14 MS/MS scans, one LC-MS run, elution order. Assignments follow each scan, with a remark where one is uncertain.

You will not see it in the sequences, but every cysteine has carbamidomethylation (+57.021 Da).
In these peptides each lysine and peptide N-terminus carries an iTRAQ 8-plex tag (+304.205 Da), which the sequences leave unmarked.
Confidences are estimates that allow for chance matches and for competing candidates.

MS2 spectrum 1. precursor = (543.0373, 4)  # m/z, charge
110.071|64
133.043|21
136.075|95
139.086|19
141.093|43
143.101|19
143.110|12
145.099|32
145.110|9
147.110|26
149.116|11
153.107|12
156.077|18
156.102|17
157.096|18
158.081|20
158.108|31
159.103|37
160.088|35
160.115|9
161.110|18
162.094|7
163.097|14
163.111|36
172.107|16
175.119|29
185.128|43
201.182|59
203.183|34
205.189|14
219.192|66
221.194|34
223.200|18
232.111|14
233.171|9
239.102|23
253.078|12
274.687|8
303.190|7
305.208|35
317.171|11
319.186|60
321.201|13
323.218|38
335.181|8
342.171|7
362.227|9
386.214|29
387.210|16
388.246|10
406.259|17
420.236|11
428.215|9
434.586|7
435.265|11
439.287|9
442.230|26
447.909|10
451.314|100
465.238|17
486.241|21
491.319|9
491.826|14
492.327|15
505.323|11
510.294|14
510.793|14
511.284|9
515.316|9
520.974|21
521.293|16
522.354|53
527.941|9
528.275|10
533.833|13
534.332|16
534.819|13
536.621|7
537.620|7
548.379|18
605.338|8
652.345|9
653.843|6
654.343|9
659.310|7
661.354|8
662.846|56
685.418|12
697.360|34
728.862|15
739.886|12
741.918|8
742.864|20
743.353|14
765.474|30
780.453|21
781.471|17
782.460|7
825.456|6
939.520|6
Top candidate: TVAHRPENDCYAK (high, 99%)
Annotated peaks: 451.314 (y1) | 522.354 (y2) | 685.418 (y3) | 728.862 (y9^2) | 486.241 (y9^3) | 406.259 (b1) | 505.323 (b2) | 435.265 (b5^2) | 605.338 (b8^2) | 662.846 (b9^2) | 442.230 (b9^3) | 742.864 (b10^2) | 653.843 (b9-H2O^2) | 654.343 (b9-NH3^2) | 110.071 (immonium H) | 133.043 (immonium C(cam)) | 136.075 (immonium Y)

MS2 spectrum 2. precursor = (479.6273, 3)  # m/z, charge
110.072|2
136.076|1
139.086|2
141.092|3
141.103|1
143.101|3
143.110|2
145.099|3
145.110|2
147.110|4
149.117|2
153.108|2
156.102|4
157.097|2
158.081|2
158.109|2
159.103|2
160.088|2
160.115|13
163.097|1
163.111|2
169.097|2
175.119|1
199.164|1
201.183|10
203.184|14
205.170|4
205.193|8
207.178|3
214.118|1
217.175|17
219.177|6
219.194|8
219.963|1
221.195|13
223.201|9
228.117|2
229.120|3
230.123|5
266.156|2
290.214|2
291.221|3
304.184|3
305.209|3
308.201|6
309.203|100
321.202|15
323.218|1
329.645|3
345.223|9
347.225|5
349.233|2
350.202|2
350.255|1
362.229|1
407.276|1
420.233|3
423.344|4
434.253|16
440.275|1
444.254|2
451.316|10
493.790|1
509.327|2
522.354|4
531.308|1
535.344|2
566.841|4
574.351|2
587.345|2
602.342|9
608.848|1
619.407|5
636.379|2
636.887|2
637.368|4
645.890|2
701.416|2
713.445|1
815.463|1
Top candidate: EPAVNPAK with an M+3 precursor (fairly high, 90%)
Annotated peaks: 451.316 (y1) | 522.354 (y2) | 619.407 (y3) | 434.253 (b1) | 531.308 (b2) | 602.342 (b3) | 701.416 (b4) | 815.463 (b5) | 574.351 (a3) | 305.209 (cleaved tag)

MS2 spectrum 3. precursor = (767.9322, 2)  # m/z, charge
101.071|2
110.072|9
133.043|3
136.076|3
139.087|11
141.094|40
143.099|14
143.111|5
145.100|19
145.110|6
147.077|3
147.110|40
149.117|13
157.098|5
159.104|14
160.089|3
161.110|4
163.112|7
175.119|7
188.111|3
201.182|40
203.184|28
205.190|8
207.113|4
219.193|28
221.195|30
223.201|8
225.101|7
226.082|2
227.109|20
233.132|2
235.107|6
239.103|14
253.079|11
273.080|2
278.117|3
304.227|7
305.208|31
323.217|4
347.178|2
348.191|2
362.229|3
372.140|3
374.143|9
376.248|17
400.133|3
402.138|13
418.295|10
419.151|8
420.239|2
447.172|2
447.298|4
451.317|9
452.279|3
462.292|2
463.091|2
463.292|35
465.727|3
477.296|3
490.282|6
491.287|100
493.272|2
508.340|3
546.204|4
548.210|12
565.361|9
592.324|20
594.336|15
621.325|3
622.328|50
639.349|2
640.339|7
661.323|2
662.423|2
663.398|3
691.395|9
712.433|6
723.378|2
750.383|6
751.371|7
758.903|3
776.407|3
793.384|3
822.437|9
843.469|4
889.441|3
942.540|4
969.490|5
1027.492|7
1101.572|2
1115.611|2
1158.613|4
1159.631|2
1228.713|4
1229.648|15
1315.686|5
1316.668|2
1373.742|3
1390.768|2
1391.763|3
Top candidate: ATDVMFGGK with an M+1 precursor (fairly high, 90%)
Annotated peaks: 451.317 (y1) | 508.340 (y2) | 565.361 (y3) | 712.433 (y4) | 843.469 (y5) | 942.540 (y6) | 1158.613 (y8) | 376.248 (b1) | 477.296 (b2) | 592.324 (b3) | 691.395 (b4) | 822.437 (b5) | 969.490 (b6) | 663.398 (a4)

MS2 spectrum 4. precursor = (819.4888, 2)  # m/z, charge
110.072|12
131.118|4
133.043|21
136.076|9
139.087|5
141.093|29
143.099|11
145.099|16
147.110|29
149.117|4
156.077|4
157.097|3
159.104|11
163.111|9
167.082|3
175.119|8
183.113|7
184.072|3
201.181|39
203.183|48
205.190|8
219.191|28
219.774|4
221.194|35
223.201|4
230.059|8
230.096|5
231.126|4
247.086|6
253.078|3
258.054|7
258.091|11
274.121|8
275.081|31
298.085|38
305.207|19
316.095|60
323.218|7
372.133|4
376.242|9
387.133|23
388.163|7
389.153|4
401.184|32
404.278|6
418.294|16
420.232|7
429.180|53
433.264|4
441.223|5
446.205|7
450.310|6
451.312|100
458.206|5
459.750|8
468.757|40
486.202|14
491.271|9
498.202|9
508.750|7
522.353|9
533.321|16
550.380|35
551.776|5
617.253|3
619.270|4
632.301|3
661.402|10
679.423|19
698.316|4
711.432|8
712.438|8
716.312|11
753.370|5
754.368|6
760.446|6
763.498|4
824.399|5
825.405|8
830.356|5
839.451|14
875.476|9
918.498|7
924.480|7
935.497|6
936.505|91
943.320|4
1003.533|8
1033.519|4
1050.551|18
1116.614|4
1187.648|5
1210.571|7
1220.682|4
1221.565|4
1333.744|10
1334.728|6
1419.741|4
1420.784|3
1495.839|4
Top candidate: LDQVDQIAK (medium, 80%)
Annotated peaks: 451.312 (y1) | 522.353 (y2) | 763.498 (y4) | 1220.682 (y8) | 418.294 (b1) | 533.321 (b2) | 760.446 (b4) | 875.476 (b5) | 1003.533 (b6) | 1116.614 (b7) | 1187.648 (b8)

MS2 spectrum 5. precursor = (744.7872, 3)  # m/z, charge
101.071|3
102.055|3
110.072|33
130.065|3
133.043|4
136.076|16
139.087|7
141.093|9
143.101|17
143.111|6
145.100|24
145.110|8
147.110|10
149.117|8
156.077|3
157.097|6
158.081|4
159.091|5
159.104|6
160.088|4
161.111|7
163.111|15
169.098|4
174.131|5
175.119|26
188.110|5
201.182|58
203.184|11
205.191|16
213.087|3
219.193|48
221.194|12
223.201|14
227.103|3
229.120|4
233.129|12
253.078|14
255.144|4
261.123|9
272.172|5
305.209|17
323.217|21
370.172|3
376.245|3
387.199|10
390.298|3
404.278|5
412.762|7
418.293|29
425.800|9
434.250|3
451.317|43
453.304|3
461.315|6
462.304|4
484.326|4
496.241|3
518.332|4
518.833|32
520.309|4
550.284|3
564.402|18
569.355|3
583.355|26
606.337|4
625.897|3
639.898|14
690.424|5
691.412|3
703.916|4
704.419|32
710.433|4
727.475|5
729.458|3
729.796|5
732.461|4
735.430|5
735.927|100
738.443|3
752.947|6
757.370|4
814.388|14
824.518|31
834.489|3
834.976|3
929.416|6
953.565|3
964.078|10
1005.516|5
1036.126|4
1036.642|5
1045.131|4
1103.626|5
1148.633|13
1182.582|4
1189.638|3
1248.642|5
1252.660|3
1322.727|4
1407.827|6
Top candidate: LKADELEPYLK with an M+1 precursor (high, 99%)
Annotated peaks: 451.317 (y1) | 564.402 (y2) | 727.475 (y3) | 824.518 (y4) | 412.762 (y4^2) | 953.565 (y5) | 418.293 (b1) | 425.800 (b2^2) | 461.315 (b3^2) | 518.833 (b4^2) | 583.355 (b5^2) | 639.898 (b6^2) | 1407.827 (b7) | 704.419 (b7^2) | 752.947 (b8^2) | 834.489 (b9^2) | 710.433 (y3-NH3) | 390.298 (a1) | 738.443 (precursor-H2O^3) | 102.055 (immonium E) | 136.076 (immonium Y)

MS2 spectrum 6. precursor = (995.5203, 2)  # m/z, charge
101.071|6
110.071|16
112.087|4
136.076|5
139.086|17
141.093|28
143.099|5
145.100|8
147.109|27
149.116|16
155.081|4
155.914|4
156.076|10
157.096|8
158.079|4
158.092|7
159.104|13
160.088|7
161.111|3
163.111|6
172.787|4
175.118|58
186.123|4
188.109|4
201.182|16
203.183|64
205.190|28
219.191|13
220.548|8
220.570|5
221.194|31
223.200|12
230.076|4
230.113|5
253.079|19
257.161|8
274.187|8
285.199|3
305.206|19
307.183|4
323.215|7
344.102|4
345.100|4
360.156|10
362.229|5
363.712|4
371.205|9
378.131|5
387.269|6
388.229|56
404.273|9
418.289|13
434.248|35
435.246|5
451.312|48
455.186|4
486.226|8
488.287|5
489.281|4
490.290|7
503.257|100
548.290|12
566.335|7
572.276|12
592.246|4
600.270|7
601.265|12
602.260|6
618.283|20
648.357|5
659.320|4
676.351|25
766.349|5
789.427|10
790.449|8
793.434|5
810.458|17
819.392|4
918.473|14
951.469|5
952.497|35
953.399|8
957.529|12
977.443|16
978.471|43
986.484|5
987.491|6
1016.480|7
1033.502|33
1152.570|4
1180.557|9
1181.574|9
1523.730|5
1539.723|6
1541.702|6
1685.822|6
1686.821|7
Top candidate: ENQLEDFPFDK (high, 99%)
Annotated peaks: 451.312 (y1) | 566.335 (y2) | 810.458 (y4) | 957.529 (y5) | 434.248 (b1) | 548.290 (b2) | 676.351 (b3) | 789.427 (b4) | 918.473 (b5) | 1033.502 (b6) | 1180.557 (b7) | 1539.723 (b10) | 793.434 (y4-NH3) | 659.320 (b3-NH3) | 1016.480 (b6-NH3) | 648.357 (a3) | 1152.570 (a7) | 101.071 (immonium Q) | 305.206 (cleaved tag)

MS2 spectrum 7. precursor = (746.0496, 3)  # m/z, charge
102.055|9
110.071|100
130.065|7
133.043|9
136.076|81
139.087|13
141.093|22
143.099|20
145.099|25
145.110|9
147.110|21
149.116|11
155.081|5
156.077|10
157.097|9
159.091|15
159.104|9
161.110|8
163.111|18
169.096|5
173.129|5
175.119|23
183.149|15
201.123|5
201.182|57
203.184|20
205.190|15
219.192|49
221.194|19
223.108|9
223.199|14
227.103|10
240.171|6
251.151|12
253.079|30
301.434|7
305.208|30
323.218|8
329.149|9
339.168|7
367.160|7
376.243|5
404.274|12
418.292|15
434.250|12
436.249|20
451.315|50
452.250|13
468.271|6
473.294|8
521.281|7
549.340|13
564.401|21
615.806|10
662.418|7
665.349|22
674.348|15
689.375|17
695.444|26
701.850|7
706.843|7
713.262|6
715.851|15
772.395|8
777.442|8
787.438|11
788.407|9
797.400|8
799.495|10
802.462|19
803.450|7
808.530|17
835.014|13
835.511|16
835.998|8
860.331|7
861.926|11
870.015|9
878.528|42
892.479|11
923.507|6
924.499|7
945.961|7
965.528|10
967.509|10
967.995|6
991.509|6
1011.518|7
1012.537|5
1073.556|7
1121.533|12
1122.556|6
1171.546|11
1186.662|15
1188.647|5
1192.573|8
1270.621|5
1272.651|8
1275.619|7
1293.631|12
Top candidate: ESPAIYVCSHLLEEGAR with an M+1 precursor (high, 99%)
Annotated peaks: 175.119 (y1) | 674.348 (y6) | 787.438 (y7) | 924.499 (y8) | 1011.518 (y9) | 1171.546 (y10) | 1270.621 (y11) | 434.250 (b1) | 521.281 (b2) | 689.375 (b4) | 802.462 (b5) | 965.528 (b6) | 1293.631 (b9-H2O) | 715.851 (b10-H2O^2) | 772.395 (b11-H2O^2) | 102.055 (immonium E) | 110.071 (immonium H) | 133.043 (immonium C(cam)) | 136.076 (immonium Y)

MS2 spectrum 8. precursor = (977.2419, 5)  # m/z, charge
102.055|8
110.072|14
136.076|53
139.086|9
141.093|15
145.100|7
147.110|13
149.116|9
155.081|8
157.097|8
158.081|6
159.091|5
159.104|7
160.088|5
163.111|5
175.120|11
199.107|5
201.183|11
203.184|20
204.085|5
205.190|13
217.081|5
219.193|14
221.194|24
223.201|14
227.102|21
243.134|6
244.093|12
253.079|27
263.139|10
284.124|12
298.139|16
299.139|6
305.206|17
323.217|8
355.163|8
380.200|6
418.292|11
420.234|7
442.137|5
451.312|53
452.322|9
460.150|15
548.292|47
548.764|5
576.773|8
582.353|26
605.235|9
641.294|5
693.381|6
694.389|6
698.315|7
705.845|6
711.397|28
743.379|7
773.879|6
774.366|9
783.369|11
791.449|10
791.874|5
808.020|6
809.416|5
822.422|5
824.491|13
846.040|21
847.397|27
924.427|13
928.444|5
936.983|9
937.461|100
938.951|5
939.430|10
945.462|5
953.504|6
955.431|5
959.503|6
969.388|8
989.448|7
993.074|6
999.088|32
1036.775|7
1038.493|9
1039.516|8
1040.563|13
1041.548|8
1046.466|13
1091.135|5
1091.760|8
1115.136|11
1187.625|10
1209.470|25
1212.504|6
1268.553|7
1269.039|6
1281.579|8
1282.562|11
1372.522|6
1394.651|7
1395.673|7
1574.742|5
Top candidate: GADPNRN[Deamidated]WGHHWNENGASDNPCSDIYAGPEAFSEIEMK (low, 45%) / GADPNRNWGHHWN[Deamidated]ENGASDNPCSDIYAGPEAFSEIEMK (very low, 15%) / GADPN[Deamidated]RNWGHHWNENGASDNPCSDIYAGPEAFSEIEMK (very low, 15%) / GADPNRNWGHHWNEN[Deamidated]GASDNPCSDIYAGPEAFSEIEMK (very low, 5%)
Same sequence; the site is what is uncertain.
Annotated peaks, taking the likeliest candidate: 451.312 (y1) | 582.353 (y2) | 711.397 (y3) | 824.491 (y4) | 953.504 (y5) | 1040.563 (y6) | 1187.625 (y7) | 548.292 (b3) | 705.845 (b10^2) | 774.366 (b11^2) | 924.427 (b13^2) | 1281.579 (b32^3) | 693.381 (y3-H2O) | 284.124 (int ADP) | 298.139 (int PEA) | 460.150 (int PCSD) | 102.055 (immonium E) | 110.072 (immonium H) | 136.076 (immonium Y) | 159.091 (immonium W)

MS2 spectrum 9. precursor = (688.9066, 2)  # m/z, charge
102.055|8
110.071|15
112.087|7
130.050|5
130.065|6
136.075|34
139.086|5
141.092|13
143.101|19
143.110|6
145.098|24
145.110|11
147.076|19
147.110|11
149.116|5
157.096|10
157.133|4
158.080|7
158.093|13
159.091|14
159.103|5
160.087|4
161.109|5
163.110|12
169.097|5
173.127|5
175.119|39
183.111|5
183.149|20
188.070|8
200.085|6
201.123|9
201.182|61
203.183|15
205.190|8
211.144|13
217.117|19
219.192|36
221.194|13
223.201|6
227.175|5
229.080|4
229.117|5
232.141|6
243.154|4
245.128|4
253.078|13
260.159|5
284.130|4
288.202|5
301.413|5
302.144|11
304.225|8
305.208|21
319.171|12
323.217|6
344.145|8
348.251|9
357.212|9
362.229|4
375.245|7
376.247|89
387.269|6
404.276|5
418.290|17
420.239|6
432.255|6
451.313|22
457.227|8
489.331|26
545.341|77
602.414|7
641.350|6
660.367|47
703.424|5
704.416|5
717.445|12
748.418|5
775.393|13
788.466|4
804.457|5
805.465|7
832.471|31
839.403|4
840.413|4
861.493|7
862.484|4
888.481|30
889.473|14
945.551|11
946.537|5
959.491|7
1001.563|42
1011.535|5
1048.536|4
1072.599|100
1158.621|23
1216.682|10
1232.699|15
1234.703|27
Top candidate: AILDDLLSGR (high, 99%)
Annotated peaks: 175.119 (y1) | 232.141 (y2) | 319.171 (y3) | 432.255 (y4) | 545.341 (y5) | 660.367 (y6) | 775.393 (y7) | 888.481 (y8) | 1001.563 (y9) | 376.247 (b1) | 489.331 (b2) | 602.414 (b3) | 717.445 (b4) | 832.471 (b5) | 945.551 (b6) | 158.093 (y1-NH3) | 302.144 (y3-NH3) | 348.251 (a1) | 344.145 (int LDD) | 457.227 (int ILDD) | 112.087 (immonium R-NH3)

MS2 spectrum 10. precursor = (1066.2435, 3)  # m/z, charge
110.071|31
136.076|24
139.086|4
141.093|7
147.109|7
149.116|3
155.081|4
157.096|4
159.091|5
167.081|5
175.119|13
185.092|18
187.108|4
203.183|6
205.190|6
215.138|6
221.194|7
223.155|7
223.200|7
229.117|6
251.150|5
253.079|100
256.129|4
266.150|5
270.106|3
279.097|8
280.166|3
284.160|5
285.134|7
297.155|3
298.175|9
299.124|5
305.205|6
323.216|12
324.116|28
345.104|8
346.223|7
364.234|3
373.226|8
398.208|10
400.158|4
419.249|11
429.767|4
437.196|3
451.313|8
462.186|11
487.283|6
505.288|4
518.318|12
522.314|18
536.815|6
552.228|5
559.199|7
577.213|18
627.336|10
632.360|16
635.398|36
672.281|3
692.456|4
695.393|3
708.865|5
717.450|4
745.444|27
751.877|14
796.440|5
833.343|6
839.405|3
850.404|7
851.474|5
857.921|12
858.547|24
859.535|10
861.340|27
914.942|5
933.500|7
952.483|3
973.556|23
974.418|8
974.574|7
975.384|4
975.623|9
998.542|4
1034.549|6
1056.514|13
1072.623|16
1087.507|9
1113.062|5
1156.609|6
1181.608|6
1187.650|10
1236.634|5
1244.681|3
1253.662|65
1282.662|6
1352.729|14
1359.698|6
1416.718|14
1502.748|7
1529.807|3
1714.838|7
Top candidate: NVNIIDVDGN[Deamidated]GITTIVPGTFTDLPHLR (fairly high, 90%)
Annotated peaks: 175.119 (y1) | 522.314 (y4) | 635.398 (y5) | 851.474 (y7) | 998.542 (y8) | 1156.609 (y10) | 1253.662 (y11) | 627.336 (y11^2) | 1352.729 (y12) | 419.249 (b1) | 518.318 (b2) | 632.360 (b3) | 745.444 (b4) | 858.547 (b5) | 973.556 (b6) | 1072.623 (b7) | 1187.650 (b8) | 1244.681 (b9) | 1359.698 (b10) | 1416.718 (b11) | 1529.807 (b12) | 505.288 (y4-NH3) | 1236.634 (y11-NH3) | 717.450 (a4) | 256.129 (int PGT) | 345.104 (int DGN[Deamidated]G) | 110.071 (immonium H)

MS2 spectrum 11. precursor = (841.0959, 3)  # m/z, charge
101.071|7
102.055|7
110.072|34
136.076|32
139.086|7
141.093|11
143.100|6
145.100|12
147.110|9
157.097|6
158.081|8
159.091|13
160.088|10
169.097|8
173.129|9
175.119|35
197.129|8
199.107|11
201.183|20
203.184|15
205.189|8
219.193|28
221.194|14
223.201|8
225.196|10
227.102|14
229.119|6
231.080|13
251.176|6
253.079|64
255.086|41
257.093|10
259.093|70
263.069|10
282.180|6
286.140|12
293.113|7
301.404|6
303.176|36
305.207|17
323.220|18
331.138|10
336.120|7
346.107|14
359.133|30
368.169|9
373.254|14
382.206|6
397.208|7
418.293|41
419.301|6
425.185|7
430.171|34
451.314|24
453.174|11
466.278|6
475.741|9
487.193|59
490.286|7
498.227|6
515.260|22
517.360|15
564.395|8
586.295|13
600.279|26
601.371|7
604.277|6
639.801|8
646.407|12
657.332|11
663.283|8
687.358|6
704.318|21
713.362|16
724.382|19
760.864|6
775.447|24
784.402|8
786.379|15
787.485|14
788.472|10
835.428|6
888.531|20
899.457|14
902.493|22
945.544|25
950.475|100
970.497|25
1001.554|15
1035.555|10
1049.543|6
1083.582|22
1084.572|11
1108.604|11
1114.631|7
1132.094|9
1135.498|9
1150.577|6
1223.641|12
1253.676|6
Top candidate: IVEELGYDM[Oxidation]TVPEFSAMIR with an M+1 precursor (high, 99%)
Annotated peaks: 175.119 (y1) | 490.286 (y4) | 724.382 (y6) | 950.475 (y8) | 475.741 (y8^2) | 1049.543 (y9) | 1150.577 (y10) | 418.293 (b1) | 517.360 (b2) | 646.407 (b3) | 775.447 (b4) | 888.531 (b5) | 945.544 (b6) | 1108.604 (b7) | 1223.641 (b8) | 835.428 (y7-H2O) | 336.120 (int GYD) | 663.283 (int PEFSAM) | 102.055 (immonium E) | 136.076 (immonium Y)

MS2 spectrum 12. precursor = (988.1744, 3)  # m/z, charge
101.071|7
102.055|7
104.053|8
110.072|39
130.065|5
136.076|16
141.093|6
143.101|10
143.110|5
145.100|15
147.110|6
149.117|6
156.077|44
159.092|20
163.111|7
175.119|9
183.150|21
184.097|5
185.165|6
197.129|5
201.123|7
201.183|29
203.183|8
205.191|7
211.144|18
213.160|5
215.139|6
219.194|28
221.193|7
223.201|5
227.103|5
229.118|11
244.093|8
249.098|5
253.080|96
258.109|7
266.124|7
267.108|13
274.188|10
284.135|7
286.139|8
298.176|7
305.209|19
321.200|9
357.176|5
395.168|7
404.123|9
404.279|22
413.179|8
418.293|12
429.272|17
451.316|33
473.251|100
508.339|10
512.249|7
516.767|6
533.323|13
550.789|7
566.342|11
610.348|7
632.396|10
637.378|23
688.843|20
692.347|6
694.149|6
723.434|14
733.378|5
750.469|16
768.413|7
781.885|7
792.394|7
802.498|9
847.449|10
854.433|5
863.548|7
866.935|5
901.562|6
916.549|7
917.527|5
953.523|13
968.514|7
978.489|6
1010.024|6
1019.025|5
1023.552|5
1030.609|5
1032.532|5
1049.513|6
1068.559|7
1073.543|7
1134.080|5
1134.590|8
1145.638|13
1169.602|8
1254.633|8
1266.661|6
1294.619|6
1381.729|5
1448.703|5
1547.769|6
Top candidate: VEVGLVEDGPVHGDLDTVMALVEQH (high, 99%)
Annotated peaks: 156.077 (y1) | 284.135 (y2) | 413.179 (y3) | 512.249 (y4) | 404.279 (b1) | 533.323 (b2) | 632.396 (b3) | 802.498 (b5) | 901.562 (b6) | 1030.609 (b7) | 1145.638 (b8) | 768.413 (b12^2) | 968.514 (b16^2) | 1019.025 (b17^2) | 1068.559 (b18^2) | 1134.080 (b19^2) | 1169.602 (b20^2) | 266.124 (y2-H2O) | 267.108 (y2-NH3) | 395.168 (y3-H2O) | 1010.024 (b17-H2O^2) | 1266.661 (b22-H2O^2) | 286.139 (int EVG) | 357.176 (int VEQ) | 101.071 (immonium Q) | 102.055 (immonium E) | 104.053 (immonium M) | 110.072 (immonium H) | 1134.590 (b19^2 M+1)

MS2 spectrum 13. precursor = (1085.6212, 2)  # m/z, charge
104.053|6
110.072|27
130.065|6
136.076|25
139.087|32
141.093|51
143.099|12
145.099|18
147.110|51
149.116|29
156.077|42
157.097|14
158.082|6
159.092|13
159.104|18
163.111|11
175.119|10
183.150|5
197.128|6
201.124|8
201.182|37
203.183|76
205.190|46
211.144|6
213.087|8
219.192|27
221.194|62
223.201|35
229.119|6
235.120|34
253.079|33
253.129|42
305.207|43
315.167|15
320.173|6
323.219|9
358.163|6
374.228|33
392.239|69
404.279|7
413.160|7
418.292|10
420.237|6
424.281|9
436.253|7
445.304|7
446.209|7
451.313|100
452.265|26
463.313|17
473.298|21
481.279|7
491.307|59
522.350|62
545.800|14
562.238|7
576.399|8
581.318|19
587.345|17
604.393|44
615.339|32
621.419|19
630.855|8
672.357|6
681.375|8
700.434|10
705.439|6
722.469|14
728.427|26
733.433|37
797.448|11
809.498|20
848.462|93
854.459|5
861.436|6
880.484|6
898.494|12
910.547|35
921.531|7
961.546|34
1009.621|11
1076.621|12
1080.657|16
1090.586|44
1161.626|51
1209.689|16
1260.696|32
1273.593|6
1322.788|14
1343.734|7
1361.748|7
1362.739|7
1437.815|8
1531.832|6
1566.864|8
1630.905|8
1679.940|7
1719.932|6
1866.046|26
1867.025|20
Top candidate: SVLEDIEAVTSTVAK (high, 99%)
Annotated peaks: 451.313 (y1) | 522.350 (y2) | 621.419 (y3) | 722.469 (y4) | 809.498 (y5) | 910.547 (y6) | 1009.621 (y7) | 1080.657 (y8) | 1209.689 (y9) | 1322.788 (y10) | 1437.815 (y11) | 1566.864 (y12) | 1679.940 (y13) | 392.239 (b1) | 491.307 (b2) | 604.393 (b3) | 733.433 (b4) | 848.462 (b5) | 961.546 (b6) | 1090.586 (b7) | 1161.626 (b8) | 1260.696 (b9) | 1361.748 (b10) | 1719.932 (b14) | 705.439 (y4-NH3) | 473.298 (b2-H2O) | 1343.734 (b10-H2O) | 1531.832 (b12-H2O) | 1630.905 (b13-H2O) | 463.313 (a2) | 576.399 (a3) | 1076.621 (precursor-H2O^2) | 201.124 (int VT) | 229.119 (int DI)

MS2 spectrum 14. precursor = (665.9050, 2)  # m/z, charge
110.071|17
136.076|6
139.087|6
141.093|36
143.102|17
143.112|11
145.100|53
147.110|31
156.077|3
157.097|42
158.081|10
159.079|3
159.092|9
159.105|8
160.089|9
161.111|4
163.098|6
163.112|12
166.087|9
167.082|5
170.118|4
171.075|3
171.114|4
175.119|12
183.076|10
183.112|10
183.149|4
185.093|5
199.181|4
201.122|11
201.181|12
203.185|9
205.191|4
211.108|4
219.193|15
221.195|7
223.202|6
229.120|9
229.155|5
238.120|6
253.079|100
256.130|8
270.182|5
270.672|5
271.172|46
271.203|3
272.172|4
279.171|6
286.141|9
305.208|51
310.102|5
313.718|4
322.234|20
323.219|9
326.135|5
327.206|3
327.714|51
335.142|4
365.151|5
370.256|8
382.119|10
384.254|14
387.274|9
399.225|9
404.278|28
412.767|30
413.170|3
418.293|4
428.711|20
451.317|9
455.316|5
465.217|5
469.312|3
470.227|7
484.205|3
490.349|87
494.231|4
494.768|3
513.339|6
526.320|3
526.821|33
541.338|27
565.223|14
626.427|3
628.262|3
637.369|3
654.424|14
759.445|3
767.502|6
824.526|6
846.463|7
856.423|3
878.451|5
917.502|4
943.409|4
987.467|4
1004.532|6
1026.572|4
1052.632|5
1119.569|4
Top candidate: VHLIGIDLF (high, 99%)
Annotated peaks: 166.087 (y1) | 279.171 (y2) | 404.278 (b1) | 541.338 (b2) | 654.424 (b3) | 767.502 (b4) | 384.254 (b4^2) | 824.526 (b5) | 412.767 (b5^2) | 469.312 (b6^2) | 1052.632 (b7) | 526.821 (b7^2) | 513.339 (a2) | 626.427 (a3) | 110.071 (immonium H)

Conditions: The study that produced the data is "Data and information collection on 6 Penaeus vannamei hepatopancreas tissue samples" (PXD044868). The specimen is from Penaeus vannamei. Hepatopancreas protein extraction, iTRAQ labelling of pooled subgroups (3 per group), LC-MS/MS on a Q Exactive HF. Recorded for this sample: material: hepatopancreas; treatment: white spot syndrome virus infection; time: 12 h post infection. Peptides were produced with trypsin as the protease. The spectra were recorded on Q Exactive HF.